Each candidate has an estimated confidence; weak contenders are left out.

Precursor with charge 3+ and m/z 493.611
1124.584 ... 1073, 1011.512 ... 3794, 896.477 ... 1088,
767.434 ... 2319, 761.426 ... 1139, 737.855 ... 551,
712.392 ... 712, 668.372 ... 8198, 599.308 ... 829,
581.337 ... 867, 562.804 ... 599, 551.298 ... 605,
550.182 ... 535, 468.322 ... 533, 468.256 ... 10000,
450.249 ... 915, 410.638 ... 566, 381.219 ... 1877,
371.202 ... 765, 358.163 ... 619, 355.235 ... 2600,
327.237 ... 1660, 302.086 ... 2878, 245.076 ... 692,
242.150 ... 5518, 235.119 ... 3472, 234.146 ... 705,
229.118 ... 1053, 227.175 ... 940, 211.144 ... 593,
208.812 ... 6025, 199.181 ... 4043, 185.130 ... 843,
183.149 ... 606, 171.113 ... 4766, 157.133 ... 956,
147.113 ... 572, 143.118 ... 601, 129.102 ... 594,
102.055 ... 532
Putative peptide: LGAIIDEVSLPHSK
Reliability: very high
Modifications: none
Calculated monoisotopic mass: 1477.8140 Da
Share of listed intensity explained: 81%
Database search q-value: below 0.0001
Protein match: Glutamyl-tRNA(Gln) amidotransferase subunit A (gatA, A0A3Q8C8M1)
Position in protein: 288-301
Organism: Liquorilactobacillus hordei
Measured neutral mass: 1477.811 Da
Order not fixed by the main ion series: L1-G2
Peak labels:
1124.584 ... 1073 (y10), 1011.512 ... 3794 (y9), 896.477 ... 1088 (y8),
767.434 ... 2319 (y7), 761.426 ... 1139 (n/a), 737.855 ... 551 (n/a),
712.392 ... 712 (b7), 668.372 ... 8198 (y6), 599.308 ... 829 (n/a),
581.337 ... 867 (y5), 562.804 ... 599 (y10^2), 551.298 ... 605 (n/a),
550.182 ... 535 (n/a), 468.322 ... 533 (b5), 468.256 ... 10000 (y4),
450.249 ... 915 (y4-18), 410.638 ... 566 (n/a), 381.219 ... 1877 (n/a),
371.202 ... 765 (y3), 358.163 ... 619 (internal-IDE), 355.235 ... 2600 (b4),
327.237 ... 1660 (a4), 302.086 ... 2878 (n/a), 245.076 ... 692 (internal-DE),
242.150 ... 5518 (b3), 235.119 ... 3472 (internal-PH), 234.146 ... 705 (y2),
229.118 ... 1053 (internal-ID), 227.175 ... 940 (internal-II), 211.144 ... 593 (internal-LP),
208.812 ... 6025 (n/a), 199.181 ... 4043 (internal-II-28), 185.130 ... 843 (internal-AI),
183.149 ... 606 (internal-LP-28), 171.113 ... 4766 (b2), 157.133 ... 956 (internal-AI-28),
147.113 ... 572 (y1), 143.118 ... 601 (a2), 129.102 ... 594 (y1-18),
102.055 ... 532 (immonium E)

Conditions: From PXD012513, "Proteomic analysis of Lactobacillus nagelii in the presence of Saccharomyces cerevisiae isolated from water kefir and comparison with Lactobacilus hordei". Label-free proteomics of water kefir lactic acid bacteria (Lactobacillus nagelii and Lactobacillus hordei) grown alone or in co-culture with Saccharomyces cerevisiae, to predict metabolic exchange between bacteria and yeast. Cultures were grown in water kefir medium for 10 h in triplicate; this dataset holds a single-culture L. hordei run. Recorded for this sample: organism: Liquorilactobacillus hordei; strain: TMW 1.1822; material: whole culture cells; treatment: none (single culture); time: 10 hour; medium: water kefir medium. The enzyme used for digestion was trypsin. MS instrument: Q Exactive HF | fragmentation: HCD.